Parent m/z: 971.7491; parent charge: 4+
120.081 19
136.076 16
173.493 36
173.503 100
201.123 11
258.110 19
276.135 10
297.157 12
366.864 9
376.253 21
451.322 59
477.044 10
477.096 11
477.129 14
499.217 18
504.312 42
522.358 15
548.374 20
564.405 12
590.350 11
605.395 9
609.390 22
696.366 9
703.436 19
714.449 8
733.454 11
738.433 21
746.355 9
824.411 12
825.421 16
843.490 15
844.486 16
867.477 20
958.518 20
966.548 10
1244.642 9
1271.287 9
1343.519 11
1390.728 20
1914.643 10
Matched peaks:
451.322	y_1
504.312	b_2
609.390	y_3
376.253	b_1
738.433	y_4
1390.728	b_10
958.518	b_6
867.477	y_5
120.081	imm F
499.217	int. PAGASD
844.486	b_5 isotope
843.490	b_5
522.358	y_2
297.157	int. PAGA
966.548	y_6
714.449	b_4
Rank 1: (tmtpro)-AQPLEDLDGFQELFQTPAGASDPVSVEESAK(tmtpro)
Confidence in the match: very likely, 90%
Modifications: a TMTpro tag on the N-terminus and a TMTpro tag on K31 | Formula: C159[13C]14H269N37[15N]4O59 | Theoretical neutral mass: 3882.9660 Da | Error: +0.3 ppm | Share of listed intensity explained: 46% | Protein's organism: Mus musculus | Precursor neutral mass: 3882.967 Da | Order taken from the database: P3-L4, L7-F10, Q11-S25

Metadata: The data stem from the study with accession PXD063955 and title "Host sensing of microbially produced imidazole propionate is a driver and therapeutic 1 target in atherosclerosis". The biological material was derived from Mus musculus. Enzymatic digestion was performed using trypsin. Precursors were fragmented using HCD; instrument: Orbitrap Fusion.